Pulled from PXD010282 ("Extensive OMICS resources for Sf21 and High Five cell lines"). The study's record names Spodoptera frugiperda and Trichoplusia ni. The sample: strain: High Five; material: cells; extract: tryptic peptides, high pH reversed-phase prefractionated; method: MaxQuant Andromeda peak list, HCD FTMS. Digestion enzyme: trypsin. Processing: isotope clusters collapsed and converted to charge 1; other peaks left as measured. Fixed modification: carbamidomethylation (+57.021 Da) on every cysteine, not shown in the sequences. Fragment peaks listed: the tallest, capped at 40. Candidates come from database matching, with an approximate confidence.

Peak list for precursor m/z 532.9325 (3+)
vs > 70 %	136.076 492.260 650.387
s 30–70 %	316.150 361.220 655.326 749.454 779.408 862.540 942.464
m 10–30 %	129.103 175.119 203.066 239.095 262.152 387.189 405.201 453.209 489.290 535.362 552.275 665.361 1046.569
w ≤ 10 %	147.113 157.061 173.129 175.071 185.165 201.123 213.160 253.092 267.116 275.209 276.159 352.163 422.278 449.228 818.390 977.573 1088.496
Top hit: SLDHVINYYMVSR
Certainty: confident
Modifications: none
Monoisotopic mass: 1595.7766 Da
Precursor error: -0.6 ppm
Intensity explained: 55%
Species: Trichoplusia ni
Stretches of unproven order: S1-L2
What each peak is:
imm(Y)	136.076
a2	173.129
y1	175.119
internal VI-CO	185.165
b2	201.123
internal VI	213.160
internal DH	253.092
y2	262.152
b3	316.150
internal DHV	352.163
y3	361.220
b4	453.209
y4	492.260
b5	552.275
y5	655.326
b6	665.361
b7	779.408
y6	818.390
b8	942.464
b9-NH3	1088.496